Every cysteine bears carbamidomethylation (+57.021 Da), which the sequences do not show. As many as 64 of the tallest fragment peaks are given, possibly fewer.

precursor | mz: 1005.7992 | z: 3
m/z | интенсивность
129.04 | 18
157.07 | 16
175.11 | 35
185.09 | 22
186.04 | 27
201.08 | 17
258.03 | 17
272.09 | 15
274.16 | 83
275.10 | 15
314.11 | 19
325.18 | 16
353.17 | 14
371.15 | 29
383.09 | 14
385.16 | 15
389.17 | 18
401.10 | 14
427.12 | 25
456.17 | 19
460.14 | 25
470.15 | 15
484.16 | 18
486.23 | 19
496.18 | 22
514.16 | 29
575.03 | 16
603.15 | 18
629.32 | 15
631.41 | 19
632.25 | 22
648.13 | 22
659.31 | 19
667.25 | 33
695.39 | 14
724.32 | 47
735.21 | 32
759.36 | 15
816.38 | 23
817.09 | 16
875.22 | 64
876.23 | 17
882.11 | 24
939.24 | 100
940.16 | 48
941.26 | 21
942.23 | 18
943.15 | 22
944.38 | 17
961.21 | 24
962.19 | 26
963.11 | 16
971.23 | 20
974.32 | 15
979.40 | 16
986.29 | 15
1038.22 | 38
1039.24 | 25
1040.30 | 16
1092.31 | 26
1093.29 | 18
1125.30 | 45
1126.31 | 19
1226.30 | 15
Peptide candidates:
  IAESLFDNAMLGAGQLASTSVGM(ox)CDADVR (confident, 99%)
Formula: C124H203N35O46S3; Explained intensity: 55%; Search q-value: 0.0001; Source protein: Brahma associated protein 55kD (Bap55, Q7K012); Position in protein: 309-337; Protein's organism: Drosophila melanogaster; Precursor neutral mass: 3014.376 Da
Ions assigned: 157.07 a2 or y1-H2O, 175.11 y1, 185.09 b2, 274.16 y2, 314.11 b3, 371.15 y3-H2O, 383.09 b4-H2O, 389.17 y3, 401.10 b4, 460.14 y4, 470.15 y8(2+), 496.18 b5-H2O, 514.16 b5, 575.03 y5, 667.25 b13(2+), 735.21 y6, 816.38 b16(2+), 882.11 y7, 939.24 y8, 940.16 y8 M+1, 961.21 b9, 962.19 y19(2+), 1038.22 y9, 1039.24 y9 M+1, 1092.31 b10, 1093.29 b10 M+1, 1125.30 y10, 1126.31 y10 M+1, 1226.30 y11

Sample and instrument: The study's record names Drosophila melanogaster and Homo sapiens. Sample details: strain: S2. For digestion, trypsin was used. The mass spectrometer was Orbitrap Fusion. The fragment scans are low resolution (about ±0.5 m/z).